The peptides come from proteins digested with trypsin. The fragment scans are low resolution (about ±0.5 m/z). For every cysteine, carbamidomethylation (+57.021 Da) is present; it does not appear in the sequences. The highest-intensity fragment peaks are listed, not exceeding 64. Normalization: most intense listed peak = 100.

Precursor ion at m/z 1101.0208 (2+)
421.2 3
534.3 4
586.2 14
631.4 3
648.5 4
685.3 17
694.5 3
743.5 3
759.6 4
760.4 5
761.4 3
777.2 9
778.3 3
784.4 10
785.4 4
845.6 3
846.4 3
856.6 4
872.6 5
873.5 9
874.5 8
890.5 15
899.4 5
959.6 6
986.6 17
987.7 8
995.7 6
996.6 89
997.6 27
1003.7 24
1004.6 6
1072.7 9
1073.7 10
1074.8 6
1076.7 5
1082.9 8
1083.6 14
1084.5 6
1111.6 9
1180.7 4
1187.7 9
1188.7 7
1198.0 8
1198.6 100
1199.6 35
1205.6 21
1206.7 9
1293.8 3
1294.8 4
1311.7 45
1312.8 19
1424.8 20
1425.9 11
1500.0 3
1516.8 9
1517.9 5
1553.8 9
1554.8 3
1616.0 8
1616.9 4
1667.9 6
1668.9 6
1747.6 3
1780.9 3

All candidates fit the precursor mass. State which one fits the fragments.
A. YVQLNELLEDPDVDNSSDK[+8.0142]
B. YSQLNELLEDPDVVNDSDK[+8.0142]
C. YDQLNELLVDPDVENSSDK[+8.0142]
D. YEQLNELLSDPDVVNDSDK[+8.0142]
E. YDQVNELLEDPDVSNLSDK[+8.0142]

Selected: D, YEQLNELLSDPDVVNDSDK[+8.0142].

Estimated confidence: 99%
Peak labels: 586.2 [y5], 685.3 [y6], 784.4 [y7], 899.4 [y8], 996.6 [y9], 1111.6 [y10], 1198.6 [y11], 1311.7 [y12], 1424.8 [y13], 1553.8 [y14], 1667.9 [y15], 1780.9 [y16], 421.2 [b3], 534.3 [b4], 648.5 [b5], 890.5 [b7], 1003.7 [b8], 1205.6 [b10], 1516.8 [b13], 1616.0 [b14], 1180.7 [y11-H2O], 1294.8 [y12-NH3], 631.4 [b5-NH3], 760.4 [b6-NH3], 872.6 [b7-H2O], 873.5 [b7-NH3], 986.6 [b8-NH3], 1072.7 [b9-H2O], 1073.7 [b9-NH3], 1187.7 [b10-H2O], 777.2 [b6 or y14++], 761.4 [b6-NH3 iso1], 785.4 [y7 iso1], 987.7 [b8-NH3 iso1], 997.6 [y9 iso1], 1004.6 [b8 iso1], 1074.8 [b9-NH3 iso1], 1199.6 [y11 iso1], 1206.7 [b10 iso1], 1312.8 [y12 iso1], 1425.9 [y13 iso1], 1517.9 [b13 iso1], 1554.8 [y14 iso1], 1616.9 [b14 iso1], 1668.9 [y15 iso1]